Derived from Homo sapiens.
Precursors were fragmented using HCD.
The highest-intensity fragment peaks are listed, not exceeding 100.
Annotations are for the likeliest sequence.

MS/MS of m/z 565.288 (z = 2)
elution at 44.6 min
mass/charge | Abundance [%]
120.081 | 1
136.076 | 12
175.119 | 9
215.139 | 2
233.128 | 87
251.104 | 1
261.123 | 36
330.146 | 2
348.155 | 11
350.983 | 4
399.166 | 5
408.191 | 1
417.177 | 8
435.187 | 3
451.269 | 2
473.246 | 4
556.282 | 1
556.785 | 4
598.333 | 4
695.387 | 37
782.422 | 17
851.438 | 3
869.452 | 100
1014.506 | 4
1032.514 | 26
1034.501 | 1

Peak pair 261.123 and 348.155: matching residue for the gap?
The residue matching the gap of 87.032 is serine (S), residue mass 87.032.

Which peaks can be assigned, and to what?
- y1, 175.119
- y3, 451.269
- y4, 598.333
- y5, 695.387
- y6, 782.422
- y7, 869.452
- y8, 1032.514
- b2, 261.123
- b3, 348.155
- b4, 435.187
- y7-18, 851.438
- y8-18, 1014.506
- b3-18, 330.146
- b4-18, 417.177
- a2, 233.128
- precursor-18^2, 556.282
- internal YS, 251.104
- internal PFY, 408.191
- immonium F, 120.081
- immonium Y, 136.076

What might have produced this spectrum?
PYSSPFYIR
Reliability: confident

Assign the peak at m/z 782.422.
m/z 782.422 is due to y6, that is, the last 6 residues (SPFYIR), charge 1+.

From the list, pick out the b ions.
b2, b3 and b4.

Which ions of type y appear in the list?
y1, y3, y4, y5, y6, y7 and y8.

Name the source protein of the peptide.
Protein FAM163A (FAM163A, Q96GL9), residues 100 to 108.